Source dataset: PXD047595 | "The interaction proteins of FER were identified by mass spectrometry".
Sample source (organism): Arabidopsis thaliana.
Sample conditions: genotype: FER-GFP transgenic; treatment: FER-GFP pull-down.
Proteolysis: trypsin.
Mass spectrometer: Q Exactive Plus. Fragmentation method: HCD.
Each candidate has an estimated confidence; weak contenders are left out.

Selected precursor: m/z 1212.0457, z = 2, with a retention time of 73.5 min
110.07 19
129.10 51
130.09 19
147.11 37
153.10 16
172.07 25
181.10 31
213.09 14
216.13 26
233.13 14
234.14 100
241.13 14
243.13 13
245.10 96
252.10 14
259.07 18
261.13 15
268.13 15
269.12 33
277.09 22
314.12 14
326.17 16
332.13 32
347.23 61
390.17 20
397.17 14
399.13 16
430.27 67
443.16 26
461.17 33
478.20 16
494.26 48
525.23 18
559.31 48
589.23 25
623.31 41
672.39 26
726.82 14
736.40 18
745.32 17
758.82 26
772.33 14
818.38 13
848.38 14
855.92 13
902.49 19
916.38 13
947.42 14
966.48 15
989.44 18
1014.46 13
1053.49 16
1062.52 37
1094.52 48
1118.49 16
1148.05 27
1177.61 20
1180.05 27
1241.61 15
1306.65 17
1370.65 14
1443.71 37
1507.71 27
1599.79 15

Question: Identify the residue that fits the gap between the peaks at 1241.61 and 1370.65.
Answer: Peak-to-peak difference 129.04; matches glutamate (E), residue mass 129.04.

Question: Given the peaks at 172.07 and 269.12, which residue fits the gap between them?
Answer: Observed difference: 97.05. Matching residue: proline (P). Residue mass: 97.05.

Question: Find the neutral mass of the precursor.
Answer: 2422.077 Da, found by subtracting 1.00728 from the m/z and multiplying the difference by 2.

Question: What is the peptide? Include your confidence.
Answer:
  GNPM[Oxidation]SEQGVHEFQTEIEM[Oxidation]LSK (prob. 98%)

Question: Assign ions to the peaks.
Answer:
ion	m/z
y2	234.14
y4-CH4SO	430.27
y3	347.23
y1-H2O	129.10
y4	494.26
y5-CH4SO	559.31
y5	623.31
y1	147.11
y12-CH4SO	1443.71
b3	269.12
internal PM[Oxidation]SE	461.17
internal PM[Oxidation]S	332.13
y12	1507.71
parent-CH4SO(2+)	1180.05
y2-H2O	216.13
y6-CH4SO	672.39
b2	172.07
internal PM[Oxidation]SEQ	589.23
y10-CH4SO	1177.61
internal IEM[Oxidation]	390.17
y1-NH3	130.09
imm(H)	110.07
y8-CH4SO	902.49
b10-CH4SO	989.44
y11-CH4SO	1306.65
b4-NH3	399.13
b11-CH4SO	1118.49
y8	966.48
y10	1241.61
y14-CH4SO	1599.79
a3	241.13
b3-NH3	252.10
y11	1370.65
internal PM[Oxidation]S-H2O	314.12
b9	916.38

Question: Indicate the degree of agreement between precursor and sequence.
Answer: Referenced to the computed m/z of 1212.0463, the error is -0.5 ppm.

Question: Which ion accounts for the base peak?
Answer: mz=234.14; ion=y2; description=the last 2 residues (SK), charge 1+

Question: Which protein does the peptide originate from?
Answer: Receptor-like protein kinase FERONIA (FER, Q9SCZ4), residues 567 to 587; it is shared, with other genes numbering 4.

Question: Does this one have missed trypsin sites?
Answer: No missed sites.